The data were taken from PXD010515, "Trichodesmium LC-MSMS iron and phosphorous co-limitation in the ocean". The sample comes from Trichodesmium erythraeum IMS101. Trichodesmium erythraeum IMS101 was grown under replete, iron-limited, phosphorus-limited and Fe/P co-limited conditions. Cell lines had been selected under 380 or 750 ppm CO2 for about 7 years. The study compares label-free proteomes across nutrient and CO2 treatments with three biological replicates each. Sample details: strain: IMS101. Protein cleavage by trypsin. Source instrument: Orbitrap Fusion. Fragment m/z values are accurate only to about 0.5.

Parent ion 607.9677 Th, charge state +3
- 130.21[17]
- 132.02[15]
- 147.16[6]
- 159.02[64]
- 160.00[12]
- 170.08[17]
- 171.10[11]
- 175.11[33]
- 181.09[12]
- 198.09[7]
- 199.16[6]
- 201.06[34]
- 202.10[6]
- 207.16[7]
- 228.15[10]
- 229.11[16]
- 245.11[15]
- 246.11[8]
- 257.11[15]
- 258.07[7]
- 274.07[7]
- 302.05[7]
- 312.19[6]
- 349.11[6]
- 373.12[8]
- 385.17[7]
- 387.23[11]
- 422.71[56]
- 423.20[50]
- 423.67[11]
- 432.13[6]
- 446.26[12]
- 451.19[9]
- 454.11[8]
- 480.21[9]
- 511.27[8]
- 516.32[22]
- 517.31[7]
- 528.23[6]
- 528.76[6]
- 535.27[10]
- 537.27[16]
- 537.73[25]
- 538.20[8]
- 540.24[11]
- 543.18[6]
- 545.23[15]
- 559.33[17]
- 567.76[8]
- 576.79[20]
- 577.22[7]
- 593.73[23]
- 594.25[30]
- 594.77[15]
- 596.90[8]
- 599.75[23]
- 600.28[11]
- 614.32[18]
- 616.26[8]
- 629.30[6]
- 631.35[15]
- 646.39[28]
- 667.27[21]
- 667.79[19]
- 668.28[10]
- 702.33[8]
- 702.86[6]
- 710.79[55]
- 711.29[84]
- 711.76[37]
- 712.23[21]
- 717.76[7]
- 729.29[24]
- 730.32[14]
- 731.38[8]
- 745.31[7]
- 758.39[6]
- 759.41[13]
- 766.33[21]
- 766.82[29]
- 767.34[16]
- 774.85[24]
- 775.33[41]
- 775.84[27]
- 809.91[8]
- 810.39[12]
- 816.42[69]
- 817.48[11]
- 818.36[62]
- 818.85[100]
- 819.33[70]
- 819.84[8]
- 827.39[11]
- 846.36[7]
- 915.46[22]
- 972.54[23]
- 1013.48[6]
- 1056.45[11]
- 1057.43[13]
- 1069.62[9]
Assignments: 818.85 y14^2; 711.29 y12^2; 159.02 immonium W; 422.71 y7^2; 175.11 y1; 594.25 y10^2; 537.73 y9^2; 774.85 y13^2 or b13^2; 516.32 y4; 667.27 y11^2; 614.32 y5-NH3; 631.35 y5; 387.23 y3; 480.21 y8^2; 385.17 b3-NH3; 517.31 y4 isotope; 846.36 b7-NH3; 432.13 b7^2
Leading candidate: WSQSFINDGRDEIVR
Estimated confidence: 99%
Molecular formula: C79H120N24O26; Explained intensity: 29%; Bond coverage: 11 of 14; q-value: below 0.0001; Protein match: Glycosyl transferase, family 2 (Tery_3238, Q10ZH1); Residues: 567-581; Species: Trichodesmium erythraeum; Measured neutral mass: 1820.881 Da; Order not shown by the fragments: S2-Q3, G9-R10, I13-V14